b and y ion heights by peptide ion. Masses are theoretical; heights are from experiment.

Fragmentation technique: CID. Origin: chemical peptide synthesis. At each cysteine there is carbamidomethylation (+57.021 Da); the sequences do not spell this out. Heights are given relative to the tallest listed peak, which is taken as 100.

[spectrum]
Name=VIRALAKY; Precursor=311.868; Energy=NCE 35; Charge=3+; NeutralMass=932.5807
# M/Z	Int. %	Annotation
417.763	100	y7^2
381.213	8	y3
361.221	53	y6^2
277.195	3	b5^2
213.160	4	b2
185.134	12	b3^2
182.081	3	y1

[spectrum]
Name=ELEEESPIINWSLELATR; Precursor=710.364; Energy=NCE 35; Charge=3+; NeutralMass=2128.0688
# M/Z	Int. %	Annotation
1202.653	4	y10
1154.558	6	b10
1089.569	6	y9
1040.515	8	b9
975.526	9	y8
943.978	45	y16^2
927.431	16	b8
879.457	50	y15^2
814.936	61	y14^2
814.346	5	b7
789.446	25	y7
750.414	100	y13^2
717.294	4	b6
702.414	36	y6
658.372	6	y11^2
630.262	26	b5
601.830	9	y10^2
589.330	18	y5
545.288	8	y9^2
501.219	5	b4
488.267	5	y8^2
460.288	11	y4
395.227	2	y7^2
372.177	4	b3
351.711	4	y6^2
347.204	8	y3
276.167	1	y2
243.134	8	b2

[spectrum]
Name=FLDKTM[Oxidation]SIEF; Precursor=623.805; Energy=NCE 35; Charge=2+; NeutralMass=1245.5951
# M/Z	Int. %	Annotation
1099.534	2	y9
1081.523	33	b9
986.450	48	y8
952.481	100	b8
871.423	7	y7
839.397	10	b7
752.365	19	b6
743.328	6	y6
642.280	3	y5
605.329	10	b5
550.271	4	y9^2
541.265	86	b9^2
504.282	7	b4
495.245	7	y4
476.744	11	b8^2
420.202	1	b7^2
408.213	2	y3
376.187	8	b3
295.129	22	y2
261.160	16	b2

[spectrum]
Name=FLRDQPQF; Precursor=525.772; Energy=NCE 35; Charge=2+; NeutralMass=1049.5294
# M/Z	Int. %	Annotation
885.458	15	b7
790.384	6	y6
757.399	6	b6
660.346	37	b5
532.288	3	b4
519.256	4	y4
452.238	18	y7^2
443.233	100	b7^2
417.261	6	b3
395.696	3	y6^2
391.198	28	y3
379.203	9	b6^2
330.677	1	b5^2
294.145	4	y2
266.648	1	b4^2
261.160	4	b2
166.086	13	y1

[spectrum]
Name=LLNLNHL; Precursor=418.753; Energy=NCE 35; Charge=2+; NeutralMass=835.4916
# M/Z	Int. %	Annotation
723.415	6	y6
705.404	1	b6
610.331	100	y5
496.288	11	y4
454.302	3	b4
383.204	7	y3
362.211	3	y6^2
353.206	5	b6^2
341.218	8	b3
305.669	2	y5^2
269.161	1	y2
227.175	32	b2

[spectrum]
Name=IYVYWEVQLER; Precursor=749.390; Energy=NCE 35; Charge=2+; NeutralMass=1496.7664
# M/Z	Int. %	Annotation
1323.662	38	b10
1221.626	62	y9
1194.619	27	b9
1122.558	100	y8
1081.535	20	b8
959.495	96	y7
953.477	36	b7
854.408	40	b6
773.415	100	y6
725.366	69	b5
692.848	27	y10^2
644.373	89	y5
611.317	47	y9^2
561.783	22	y8^2
545.304	44	y4
539.286	20	b4
480.251	7	y7^2
417.246	29	y3
387.211	4	y6^2
376.223	33	b3
304.162	9	y2
277.155	40	b2

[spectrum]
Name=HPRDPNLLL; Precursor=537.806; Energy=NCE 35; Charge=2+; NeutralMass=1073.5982
# M/Z	Int. %	Annotation
943.511	3	b8
937.547	10	y8
840.494	3	y7
830.427	8	b7
717.343	2	b6
569.366	6	y5
506.247	19	b4
472.313	100	y4
469.277	6	y8^2
415.717	34	b7^2
359.175	2	b6^2
245.186	3	y2
235.119	2	b2

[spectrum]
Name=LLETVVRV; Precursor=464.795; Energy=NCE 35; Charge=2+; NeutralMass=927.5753
# M/Z	Int. %	Annotation
815.499	3	y7
811.504	9	b7
702.414	100	y6
655.403	5	b6
573.372	35	y5
556.334	24	b5
472.324	13	y4
457.266	6	b4
408.253	3	y7^2
406.255	61	b7^2
373.256	51	y3
356.218	15	b3
351.711	5	y6^2
274.187	14	y2
227.175	45	b2

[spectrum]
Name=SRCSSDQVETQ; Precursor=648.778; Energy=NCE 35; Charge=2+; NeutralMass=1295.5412
# M/Z	Int. %	Annotation
1150.479	49	b10
1053.415	5	y9
1049.432	100	b9
920.389	99	b8
821.321	44	b7
806.353	6	y7
719.321	4	y6
693.262	16	b6
605.262	10	y10^2
604.294	39	y5
578.235	5	b5
575.743	43	b10^2
525.219	18	b9^2
476.235	15	y4
460.698	5	b8^2
411.164	4	b7^2
404.171	9	b3
377.167	14	y3
248.124	16	y2
244.140	5	b2

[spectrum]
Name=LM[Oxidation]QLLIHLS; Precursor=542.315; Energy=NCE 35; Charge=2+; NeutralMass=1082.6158
# M/Z	Int. %	Annotation
978.581	3	b8
865.496	20	b7
823.504	39	y7
728.438	19	b6
695.445	8	y6
615.353	13	b5
582.361	22	y5
502.269	16	b4
489.794	100	b8^2
485.773	21	y8^2
469.277	21	y4
433.252	33	b7^2
412.255	1	y7^2
389.185	10	b3
356.193	29	y3
261.127	11	b2
219.134	7	y2

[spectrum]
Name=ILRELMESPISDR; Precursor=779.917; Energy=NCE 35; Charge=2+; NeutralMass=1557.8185
# M/Z	Int. %	Annotation
1384.714	100	b12
1269.687	7	b11
1182.655	29	b10
1176.557	42	y10
1069.571	4	b9
1047.514	33	y9
972.518	89	b8
934.430	40	y8
885.486	84	b7
803.389	20	y7
756.444	20	b6
723.375	7	y12^2
674.347	98	y6
666.832	16	y11^2
625.403	9	b5
588.782	7	y10^2
587.315	22	y5
535.289	4	b9^2
512.319	11	b4
486.763	4	b8^2
383.277	11	b3
377.178	4	y3

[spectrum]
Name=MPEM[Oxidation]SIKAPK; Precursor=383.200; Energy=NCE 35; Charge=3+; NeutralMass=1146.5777
# M/Z	Int. %	Annotation
508.776	100	y9^2
501.243	1	b9^2
460.250	4	y8^2

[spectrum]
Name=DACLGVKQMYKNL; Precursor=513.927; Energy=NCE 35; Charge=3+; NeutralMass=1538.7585
# M/Z	Int. %	Annotation
924.497	1	y7
872.429	5	b8
796.402	8	y6
744.371	3	b7
712.873	11	y12^2
704.839	49	b12^2
677.354	100	y11^2
668.344	26	y5
647.818	18	b11^2
616.276	24	b6
597.339	71	y10^2
583.770	10	b10^2
540.797	81	y9^2
537.303	21	y4
517.208	2	b5
502.239	57	b9^2
462.752	50	y7^2
460.186	14	b4
436.718	24	b8^2
398.705	10	y6^2
374.240	5	y3
372.689	4	b7^2
347.102	18	b3
334.675	2	y5^2
269.155	7	y4^2
246.145	2	y2
187.071	10	b2

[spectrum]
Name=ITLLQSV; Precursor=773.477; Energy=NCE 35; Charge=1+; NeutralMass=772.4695
# M/Z	Int. %	Annotation
660.393	10	y6
656.398	39	b6
569.366	100	b5
559.345	18	y5
446.261	7	y4
441.307	33	b4
333.177	20	y3
328.223	12	b3